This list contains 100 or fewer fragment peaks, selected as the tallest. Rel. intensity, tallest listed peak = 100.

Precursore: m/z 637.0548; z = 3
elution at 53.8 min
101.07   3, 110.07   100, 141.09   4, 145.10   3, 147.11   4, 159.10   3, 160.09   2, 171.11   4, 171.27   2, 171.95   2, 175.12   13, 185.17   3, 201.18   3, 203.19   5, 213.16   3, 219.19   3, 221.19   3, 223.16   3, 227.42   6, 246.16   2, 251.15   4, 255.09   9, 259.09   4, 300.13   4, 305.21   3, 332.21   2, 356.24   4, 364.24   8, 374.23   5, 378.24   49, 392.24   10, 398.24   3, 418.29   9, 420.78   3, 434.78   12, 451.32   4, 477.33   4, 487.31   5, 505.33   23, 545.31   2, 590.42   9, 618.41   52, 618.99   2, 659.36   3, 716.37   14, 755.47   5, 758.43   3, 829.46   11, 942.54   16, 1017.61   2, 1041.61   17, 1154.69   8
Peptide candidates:
#1 [+304.2054]-SLLHLVLIGNQIER (confident, 99%)
Monoisotopic mass: 1908.1463 Da
Error: -2.0 ppm
Intensity explained: 79%
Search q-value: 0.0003
Measured neutral mass: 1908.143 Da
Order not shown by the fragments: Q11-E13
Explained peaks: H immonium 110.07, b3+ 618.41, b4++ 378.24, b2+ 505.33, y9+ 1041.61, y8+ 942.54, y6+ 716.37, y1+ 175.12, b5++ 434.78, y7+ 829.46, b1+ 392.24, a3+ 590.42, y10+ 1154.69, b2-H2O+ 487.31, b4+ 755.47, LH internal 251.15, a2+ 477.33, IG internal 171.11, GNQ internal 300.13, LV internal 213.16, whole tag 305.21, Q immonium 101.07, LV-CO internal 185.17, LH-CO internal 223.16, LIGN internal 398.24, y5+ 659.36, y4+ 545.31

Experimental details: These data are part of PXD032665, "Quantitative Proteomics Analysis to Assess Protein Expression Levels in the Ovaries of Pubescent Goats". Species of origin: Capra hircus. Conditions of this sample: strain: Anhui white goat; material: ovary; itraq mix: prepubertal and pubertal ovaries. For digestion, trypsin was used. Mass spectrometer: Q Exactive HF.